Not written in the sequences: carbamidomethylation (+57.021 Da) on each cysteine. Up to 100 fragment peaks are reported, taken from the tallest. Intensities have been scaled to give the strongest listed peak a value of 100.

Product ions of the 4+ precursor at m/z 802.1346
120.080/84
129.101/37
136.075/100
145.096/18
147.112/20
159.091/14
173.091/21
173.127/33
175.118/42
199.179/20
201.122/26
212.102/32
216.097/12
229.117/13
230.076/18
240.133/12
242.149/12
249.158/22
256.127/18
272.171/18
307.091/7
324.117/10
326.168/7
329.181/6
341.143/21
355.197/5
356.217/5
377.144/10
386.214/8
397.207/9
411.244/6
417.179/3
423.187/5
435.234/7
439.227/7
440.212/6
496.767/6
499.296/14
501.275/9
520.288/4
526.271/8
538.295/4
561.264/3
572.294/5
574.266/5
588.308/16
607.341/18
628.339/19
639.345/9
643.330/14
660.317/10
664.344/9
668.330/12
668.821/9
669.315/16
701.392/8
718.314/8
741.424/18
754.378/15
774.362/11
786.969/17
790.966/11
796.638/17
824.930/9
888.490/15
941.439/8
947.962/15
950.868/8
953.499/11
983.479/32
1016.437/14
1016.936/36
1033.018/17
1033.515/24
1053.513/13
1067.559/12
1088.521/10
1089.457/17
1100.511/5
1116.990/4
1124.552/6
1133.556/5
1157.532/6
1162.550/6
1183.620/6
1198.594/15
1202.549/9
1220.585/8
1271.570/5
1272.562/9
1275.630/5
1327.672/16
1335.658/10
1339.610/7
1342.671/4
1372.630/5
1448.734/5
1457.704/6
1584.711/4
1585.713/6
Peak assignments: 120.080 -> immonium F; 136.075 -> immonium Y; 175.118 -> y1; 216.097 -> int SAG; 272.171 -> y2; 329.181 -> int AGTV; 356.217 -> int LEL; 386.214 -> y3; 499.296 -> y4; 628.339 -> y5; 643.330 -> y10^2+; 741.424 -> y6; 888.490 -> y7; 1342.671 -> y11; 1457.704 -> y12
Best hit: MVGYVSAGTVEYLYSQDGSFYFLELNPR [probable]
Explained intensity: 26%
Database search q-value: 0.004
Measured neutral mass: 3204.509 Da
Residues whose order the peaks leave open: M1-Q16, S19-Y21

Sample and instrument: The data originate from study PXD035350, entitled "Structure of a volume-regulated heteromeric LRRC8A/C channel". Species in the dataset: Homo sapiens and Mus musculus. Proteins were proteolysed with trypsin. Measured on Orbitrap Exploris 480.